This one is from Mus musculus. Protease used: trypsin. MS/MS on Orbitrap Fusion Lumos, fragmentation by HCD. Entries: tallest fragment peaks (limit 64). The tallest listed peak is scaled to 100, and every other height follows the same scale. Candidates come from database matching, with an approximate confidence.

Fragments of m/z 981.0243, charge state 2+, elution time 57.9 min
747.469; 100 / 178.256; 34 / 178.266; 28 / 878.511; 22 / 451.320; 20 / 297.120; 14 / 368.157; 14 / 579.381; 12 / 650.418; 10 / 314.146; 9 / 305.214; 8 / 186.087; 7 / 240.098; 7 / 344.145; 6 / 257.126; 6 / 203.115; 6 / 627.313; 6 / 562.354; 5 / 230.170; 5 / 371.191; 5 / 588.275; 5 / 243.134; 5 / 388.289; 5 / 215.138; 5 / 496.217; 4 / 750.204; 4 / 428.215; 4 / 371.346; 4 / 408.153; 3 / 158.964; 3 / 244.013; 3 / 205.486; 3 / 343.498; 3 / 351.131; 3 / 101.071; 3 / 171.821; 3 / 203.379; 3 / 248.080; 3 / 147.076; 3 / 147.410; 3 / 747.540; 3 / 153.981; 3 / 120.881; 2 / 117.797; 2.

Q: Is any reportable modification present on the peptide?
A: Yes, as follows: a TMTpro tag on K15.

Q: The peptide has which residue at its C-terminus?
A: The residue is lysine (K).

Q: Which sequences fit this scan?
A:
- LEQGQAIDDLMPAQK[TMTpro] (0.99)

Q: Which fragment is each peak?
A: 747.469 -> y4+ | 878.511 -> y5+ | 451.320 -> y1+ | 579.381 -> y2+ | 650.418 -> y3+ | 314.146 -> int. QGQ | 305.214 -> tag ion | 186.087 -> int. QG | 344.145 -> int. IDD | 257.126 -> int. GQA | 627.313 -> b6+ | 562.354 -> y2-NH3+ | 371.191 -> b3+ | 243.134 -> b2+ | 215.138 -> a2+ | 428.215 -> b4+ | 101.071 -> Imm-Q

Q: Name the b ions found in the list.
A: b2, b3, b4 and b6.

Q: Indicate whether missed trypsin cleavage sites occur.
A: No.

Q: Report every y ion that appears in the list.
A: y1, y2, y3, y4 and y5.